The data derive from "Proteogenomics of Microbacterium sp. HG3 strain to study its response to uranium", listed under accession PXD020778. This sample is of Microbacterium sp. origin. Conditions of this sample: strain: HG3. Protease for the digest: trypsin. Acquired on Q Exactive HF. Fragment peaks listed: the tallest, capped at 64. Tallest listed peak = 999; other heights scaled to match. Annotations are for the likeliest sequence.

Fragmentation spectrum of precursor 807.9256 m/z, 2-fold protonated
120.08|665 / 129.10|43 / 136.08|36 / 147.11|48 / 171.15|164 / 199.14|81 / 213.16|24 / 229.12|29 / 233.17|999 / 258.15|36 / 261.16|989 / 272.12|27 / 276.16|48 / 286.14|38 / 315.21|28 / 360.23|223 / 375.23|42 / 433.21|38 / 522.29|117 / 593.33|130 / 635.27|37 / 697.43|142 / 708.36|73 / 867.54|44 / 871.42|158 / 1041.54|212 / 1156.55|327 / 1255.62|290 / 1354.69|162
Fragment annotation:
y1 +K 147.11
y2 +E 276.16
y3 +V 375.23
y4 +F 522.29
y5 +A 593.33
y6 +D 708.36
y7 +Y 871.42
y9 +GL 1041.54
y10 +D 1156.55
y11 +V 1255.62
y12 +V 1354.69
b2 +FI 261.16
b3 +V 360.23
y1-H2O 129.10
y2-H2O 258.15
a2 233.17
internal VV-CO 171.15
internal VV 199.14
internal IV 213.16
internal VE 229.12
internal VDG 272.12
internal DGL 286.14
internal DAFV 433.21
F immonium 120.08
Y immonium 136.08
Proposed peptide: FIVVDGLYDAFVEK (prob. 99%)
Share of listed intensity explained: 95% | Backbone bonds with an ion: 11 of 13 | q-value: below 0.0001 | Observed mass: 1613.837 Da